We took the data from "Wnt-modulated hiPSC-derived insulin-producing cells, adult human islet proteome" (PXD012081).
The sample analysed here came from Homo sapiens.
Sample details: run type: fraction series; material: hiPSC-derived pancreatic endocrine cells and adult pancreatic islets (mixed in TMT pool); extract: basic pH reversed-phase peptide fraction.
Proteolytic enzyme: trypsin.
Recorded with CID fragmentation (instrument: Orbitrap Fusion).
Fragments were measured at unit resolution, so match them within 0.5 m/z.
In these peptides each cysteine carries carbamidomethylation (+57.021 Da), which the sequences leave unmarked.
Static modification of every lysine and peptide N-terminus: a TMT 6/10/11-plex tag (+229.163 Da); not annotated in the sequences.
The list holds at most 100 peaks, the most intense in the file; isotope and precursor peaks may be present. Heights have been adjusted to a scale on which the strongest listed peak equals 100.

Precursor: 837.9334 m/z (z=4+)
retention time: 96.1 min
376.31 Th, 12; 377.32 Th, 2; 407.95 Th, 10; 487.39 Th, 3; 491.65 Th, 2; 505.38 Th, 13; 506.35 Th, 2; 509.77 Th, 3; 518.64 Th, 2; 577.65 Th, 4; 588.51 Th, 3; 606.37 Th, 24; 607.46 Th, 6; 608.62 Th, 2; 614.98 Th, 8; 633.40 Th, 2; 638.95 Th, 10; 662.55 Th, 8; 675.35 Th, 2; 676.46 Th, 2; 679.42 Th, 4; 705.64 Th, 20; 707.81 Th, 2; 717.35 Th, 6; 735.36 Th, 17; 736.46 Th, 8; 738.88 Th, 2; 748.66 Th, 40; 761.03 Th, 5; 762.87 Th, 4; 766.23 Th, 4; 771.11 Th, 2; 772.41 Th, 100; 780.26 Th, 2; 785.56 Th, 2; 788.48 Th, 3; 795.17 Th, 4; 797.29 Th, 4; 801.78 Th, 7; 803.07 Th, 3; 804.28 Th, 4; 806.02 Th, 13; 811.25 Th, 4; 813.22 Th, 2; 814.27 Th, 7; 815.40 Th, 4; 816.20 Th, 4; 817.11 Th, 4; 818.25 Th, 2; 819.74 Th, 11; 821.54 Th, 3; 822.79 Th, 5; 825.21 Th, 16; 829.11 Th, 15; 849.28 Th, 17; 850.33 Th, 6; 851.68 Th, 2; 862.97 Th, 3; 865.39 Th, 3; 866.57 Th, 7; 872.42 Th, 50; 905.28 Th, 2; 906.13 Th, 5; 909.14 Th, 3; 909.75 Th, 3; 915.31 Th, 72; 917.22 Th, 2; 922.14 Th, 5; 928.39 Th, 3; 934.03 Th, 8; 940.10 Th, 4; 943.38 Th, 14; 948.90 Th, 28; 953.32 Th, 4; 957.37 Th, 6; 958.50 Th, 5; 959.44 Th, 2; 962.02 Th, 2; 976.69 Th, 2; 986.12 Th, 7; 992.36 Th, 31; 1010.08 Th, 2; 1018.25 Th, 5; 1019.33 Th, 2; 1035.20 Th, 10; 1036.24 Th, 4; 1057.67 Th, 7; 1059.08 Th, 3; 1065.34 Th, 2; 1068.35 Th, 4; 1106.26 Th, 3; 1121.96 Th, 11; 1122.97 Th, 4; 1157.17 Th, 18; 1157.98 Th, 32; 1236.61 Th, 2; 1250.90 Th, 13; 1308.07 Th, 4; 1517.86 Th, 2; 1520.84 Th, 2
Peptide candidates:
1. REPSDAKTEEQIAAEEAWNETEK [0.99]
Formula: C135[13C]12H233N34[15N]3O51
Matched intensity: 57%
Protein: Unconventional myosin-XVIIIa (MYO18A, Q92614)
Taxon: Homo sapiens
Stretches of unproven order: R1-D5, A6-I12, A14-E15
Fragment annotation: y1 at 376.31; y1+i at 377.32; b5²⁺ at 407.95; y2 at 505.38; y2+i at 506.35; y3 at 606.37; y3+i at 607.46; b12³⁺ at 614.98; b13³⁺ at 638.95; b15³⁺ at 705.64; y4-H2O at 717.35; y4 at 735.36; y4+i at 736.46; b16³⁺ at 748.66; b17³⁺ at 772.41; b5 at 814.27; b5+i at 815.40; y5 at 849.28; y5+i at 850.33; b19³⁺ at 872.42; b20³⁺ at 915.31; b12²⁺ at 922.14; b15²⁺ at 1057.67; b16²⁺ at 1121.96; b17²⁺ at 1157.98; b18²⁺ at 1250.90